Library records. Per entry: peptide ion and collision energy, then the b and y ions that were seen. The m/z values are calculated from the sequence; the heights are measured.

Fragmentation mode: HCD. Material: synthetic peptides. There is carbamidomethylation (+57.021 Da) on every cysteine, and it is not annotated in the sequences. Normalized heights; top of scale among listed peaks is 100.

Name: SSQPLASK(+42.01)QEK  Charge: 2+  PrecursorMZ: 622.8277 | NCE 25
147.113 2.0 = y1
175.071 5.0 = b2
276.155 2.0 = y2
303.130 11.0 = b3
400.183 3.0 = b4
404.214 2.0 = y3
423.240 2.0 = y7(2+)
471.766 52.0 = y8(2+)
513.267 3.0 = b5
535.796 9.0 = y9(2+)
574.320 4.0 = y4
584.304 4.0 = b6
661.352 18.0 = y5
732.389 16.0 = y6
845.473 5.0 = y7
942.525 100.0 = y8

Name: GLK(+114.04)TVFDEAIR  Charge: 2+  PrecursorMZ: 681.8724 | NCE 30
171.113 2.0 = b2
175.119 8.0 = y1
288.203 3.0 = y2
359.240 5.0 = y3
413.251 44.0 = b3
488.283 13.0 = y4
514.298 7.0 = b4
596.820 44.0 = y9(2+)
603.310 14.0 = y5
613.367 5.0 = b5
653.362 6.0 = y10(2+)
750.378 50.0 = y6
760.435 1.0 = b6
849.446 41.0 = y7
875.462 1.0 = b7
950.494 100.0 = y8
1192.632 9.0 = y9

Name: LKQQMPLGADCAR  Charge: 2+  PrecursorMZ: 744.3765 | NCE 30
175.119 4.0 = y1
242.186 13.0 = b2
370.245 15.0 = b3
406.187 12.0 = y3
430.208 6.0 = y8(2+)
498.303 4.0 = b4
521.214 3.0 = y4
592.251 3.0 = y5
623.787 2.0 = y11(2+)
629.344 9.0 = b5
649.272 12.0 = y6
687.834 13.0 = y12(2+)
726.397 4.0 = b6
762.356 5.0 = y7
839.481 1.0 = b7
859.409 100.0 = y8
990.450 27.0 = y9
1082.566 1.0 = b10
1118.508 22.0 = y10
1246.567 17.0 = y11

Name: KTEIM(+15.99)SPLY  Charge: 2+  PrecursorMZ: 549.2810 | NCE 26
182.081 76.0 = y1
230.150 1.0 = b2
295.165 5.0 = y2
310.160 2.0 = b5(2+)
353.676 6.0 = b6(2+)
359.193 3.0 = b3
392.218 15.0 = y3
402.202 14.0 = b7(2+)
458.744 4.0 = b8(2+)
472.277 6.0 = b4
479.250 10.0 = y4
619.312 11.0 = b5
626.285 3.0 = y5
706.344 43.0 = b6
803.397 5.0 = b7
916.481 100.0 = b8

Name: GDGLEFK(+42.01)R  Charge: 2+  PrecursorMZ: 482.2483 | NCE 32
173.056 11.0 = b2
175.119 12.0 = y1
230.077 16.0 = b3
343.161 2.0 = b4
345.224 9.0 = y2
367.713 1.0 = y5(2+)
492.293 48.0 = y3
621.336 100.0 = y4
734.420 7.0 = y5
791.441 18.0 = y6

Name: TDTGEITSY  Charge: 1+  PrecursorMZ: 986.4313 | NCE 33
182.081 6.0 = y1
217.082 30.0 = b2
269.113 21.0 = y2
318.130 25.0 = b3
370.161 8.0 = y3
375.151 21.0 = b4
483.245 3.0 = y4
504.194 100.0 = b5
617.278 24.0 = b6
718.325 8.0 = b7
805.357 2.0 = b8

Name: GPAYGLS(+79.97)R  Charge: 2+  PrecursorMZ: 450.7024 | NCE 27
155.081 100.0 = b2
175.119 8.0 = y1
226.119 94.0 = b3
338.147 1.0 = y5(2+)
342.117 2.0 = y2
389.182 13.0 = b4
422.192 6.0 = y7(2+)
446.203 2.0 = b5
455.201 1.0 = y3
512.223 28.0 = y4
559.287 1.0 = b6
675.286 28.0 = y5
746.323 33.0 = y6

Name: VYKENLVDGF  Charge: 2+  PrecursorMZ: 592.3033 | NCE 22
166.086 47.0 = y1
223.108 58.0 = y2
263.139 29.0 = b2
338.135 65.0 = y3
374.205 3.0 = b6(2+)
391.234 4.0 = b3
423.740 5.0 = b7(2+)
437.203 21.0 = y4
481.253 21.0 = b8(2+)
509.764 15.0 = b9(2+)
520.277 6.0 = b4
542.769 4.0 = y9(2+)
550.287 8.0 = y5
634.320 10.0 = b5
664.330 4.0 = y6
747.404 44.0 = b6
793.373 7.0 = y7
846.472 100.0 = b7
921.468 76.0 = y8
961.499 54.0 = b8
1018.520 25.0 = b9
1084.531 29.0 = y9

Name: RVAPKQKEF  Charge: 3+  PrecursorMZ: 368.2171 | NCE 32
166.086 19.0 = y1
256.177 24.0 = b2
276.684 2.0 = b5(2+)
327.214 100.0 = b3
340.714 3.0 = b6(2+)
388.719 3.0 = y6(2+)
404.761 3.0 = b7(2+)
423.224 9.0 = y3
424.267 4.0 = b4
469.283 4.0 = b8(2+)
551.282 4.0 = y4
552.362 18.0 = b5
679.377 4.0 = y5
680.420 8.0 = b6
776.430 1.0 = y6

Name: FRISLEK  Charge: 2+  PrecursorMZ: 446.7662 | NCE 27
147.113 48.0 = y1
276.155 9.0 = y2
304.177 5.0 = b2
373.232 1.0 = y6(2+)
373.713 1.0 = b6(2+)
417.261 3.0 = b3
476.271 3.0 = y4
504.293 11.0 = b4
617.377 45.0 = b5
746.420 100.0 = b6

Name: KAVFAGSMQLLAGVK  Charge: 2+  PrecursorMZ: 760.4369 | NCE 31
147.113 53.6 = y1
200.139 29.9 = b2
246.181 7.2 = y2
299.208 43.3 = b3
303.203 25.8 = y3
374.240 38.1 = y4
446.276 33.0 = b4
487.324 29.9 = y5
517.313 12.4 = b5
574.335 8.2 = b6
661.367 6.2 = b7
859.507 8.2 = y8
920.466 9.3 = b9
946.539 32.0 = y9
1003.560 100.0 = y10
1033.550 22.7 = b10
1074.598 85.6 = y11
1221.666 78.3 = y12
1274.693 8.2 = b13
1320.734 43.3 = y13
1391.771 22.7 = y14

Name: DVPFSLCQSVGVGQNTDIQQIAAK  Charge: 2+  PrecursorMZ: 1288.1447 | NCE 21
147.113 1.5 = y1
218.150 7.5 = y2
289.187 35.8 = y3
402.271 9.0 = y4
459.224 3.0 = b4
530.330 10.4 = y5
546.256 1.5 = b5
658.388 13.4 = y6
659.340 4.5 = b6
771.472 6.0 = y7
819.371 7.5 = b7
886.499 6.0 = y8
947.429 11.9 = b8
958.978 4.5 = y18(2+)
987.547 4.5 = y9
1015.520 3.0 = y19(2+)
1034.461 10.4 = b9
1059.036 10.4 = y20(2+)
1101.590 11.9 = y10
1133.530 23.9 = b10
1181.097 100.0 = y22(2+)
1190.551 9.0 = b11
1229.648 4.5 = y11
1230.631 3.0 = y23(2+)
1286.670 67.2 = y12
1289.620 32.8 = b12
1346.641 3.0 = b13
1385.738 6.0 = y13
1442.760 55.2 = y14
1474.699 4.5 = b14
1541.828 9.0 = y15
1628.860 11.9 = y16
1756.919 3.0 = y17
1916.949 6.0 = y18
1917.901 9.0 = b18

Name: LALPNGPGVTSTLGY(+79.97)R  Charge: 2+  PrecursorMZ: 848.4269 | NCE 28
175.119 3.0 = y1
185.128 13.0 = b2
298.213 5.0 = b3
418.149 1.0 = y2
475.170 7.0 = y3
565.766 5.0 = y10(2+)
588.254 3.0 = y4
594.276 6.0 = y11(2+)
651.298 2.0 = y12(2+)
689.302 3.0 = y5
699.824 100.0 = y13(2+)
756.366 21.0 = y14(2+)
776.334 8.0 = y6
877.382 19.0 = y7
976.450 2.0 = y8
1033.471 3.0 = y9
1130.524 15.0 = y10
1187.546 14.0 = y11
1301.589 5.0 = y12
1398.641 15.0 = y13